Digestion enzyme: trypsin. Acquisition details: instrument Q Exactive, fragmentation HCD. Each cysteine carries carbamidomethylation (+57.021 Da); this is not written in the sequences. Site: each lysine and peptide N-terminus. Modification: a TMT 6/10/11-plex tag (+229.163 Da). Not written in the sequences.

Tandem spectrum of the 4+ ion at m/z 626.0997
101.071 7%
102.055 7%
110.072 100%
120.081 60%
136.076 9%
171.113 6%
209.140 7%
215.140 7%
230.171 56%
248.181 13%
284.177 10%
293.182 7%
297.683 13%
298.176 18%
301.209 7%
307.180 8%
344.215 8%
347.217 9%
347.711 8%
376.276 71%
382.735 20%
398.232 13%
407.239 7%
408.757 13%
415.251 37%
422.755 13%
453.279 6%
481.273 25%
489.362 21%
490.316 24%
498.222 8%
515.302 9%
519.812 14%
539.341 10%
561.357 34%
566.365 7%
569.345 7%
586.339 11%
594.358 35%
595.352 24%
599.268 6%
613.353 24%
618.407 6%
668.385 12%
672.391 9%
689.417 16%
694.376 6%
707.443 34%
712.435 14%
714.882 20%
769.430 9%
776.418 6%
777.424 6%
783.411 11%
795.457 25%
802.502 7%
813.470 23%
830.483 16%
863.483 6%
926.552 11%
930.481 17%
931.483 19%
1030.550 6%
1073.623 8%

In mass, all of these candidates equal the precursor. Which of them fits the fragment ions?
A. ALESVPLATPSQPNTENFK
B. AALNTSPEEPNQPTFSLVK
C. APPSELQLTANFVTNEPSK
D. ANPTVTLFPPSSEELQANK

D fits best. Matched fragment ions of the b and y series: 2 for A, 2 for B, 3 for C and 12 for D.

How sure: 99%
Matched peaks:
mz,ion
376.276,y1
490.316,y2
561.357,y3
689.417,y4
802.502,y5
714.882,y11++
301.209,b1
415.251,b2
613.353,b4
813.470,b6
926.552,b7
1073.623,b8
672.391,y4-NH3
795.457,b6-H2O
298.176,internal-PTV
498.222,internal-PPSSE
101.071,immonium Q
102.055,immonium E
120.081,immonium F
230.171,tag ion